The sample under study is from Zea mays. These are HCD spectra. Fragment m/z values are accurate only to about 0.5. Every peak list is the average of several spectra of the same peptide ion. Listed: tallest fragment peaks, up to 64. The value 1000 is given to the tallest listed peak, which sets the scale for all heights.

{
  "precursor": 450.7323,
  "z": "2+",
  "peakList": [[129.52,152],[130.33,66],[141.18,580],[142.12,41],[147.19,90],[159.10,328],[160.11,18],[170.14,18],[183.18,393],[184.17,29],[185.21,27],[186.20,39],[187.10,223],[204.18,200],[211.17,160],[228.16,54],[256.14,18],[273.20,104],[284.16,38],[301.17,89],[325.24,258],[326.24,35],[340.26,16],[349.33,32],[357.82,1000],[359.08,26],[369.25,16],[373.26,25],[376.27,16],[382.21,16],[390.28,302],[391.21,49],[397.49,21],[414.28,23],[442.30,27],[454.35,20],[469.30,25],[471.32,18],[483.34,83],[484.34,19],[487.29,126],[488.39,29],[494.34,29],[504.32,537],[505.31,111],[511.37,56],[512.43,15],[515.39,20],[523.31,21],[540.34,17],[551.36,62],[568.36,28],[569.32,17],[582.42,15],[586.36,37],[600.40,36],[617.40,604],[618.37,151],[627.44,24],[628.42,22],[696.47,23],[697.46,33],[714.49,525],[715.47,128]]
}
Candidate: ADPLNWGK (99%)
Calculated monoisotopic mass: 899.4501 Da; Share of listed intensity explained: 60%; Bonds covered: 6 of 7
What each peak is:
147.19,y1 +K
204.18,y2 +G
390.28,y3 +W
504.32,y4 +N
617.40,y5 +L
714.49,y6 +P
357.82,y6++
187.10,b2 +AD
284.16,b3 +P
511.37,b5 +LN
186.20,y2-H2O
373.26,y3-NH3
487.29,y4-NH3
600.40,y5-NH3
696.47,y6-H2O
494.34,b5-NH3
483.34,a5
391.21,y3 isotope
488.39,y4-NH3 isotope
505.31,y4 isotope
512.43,b5 isotope
618.37,y5 isotope
715.47,y6 isotope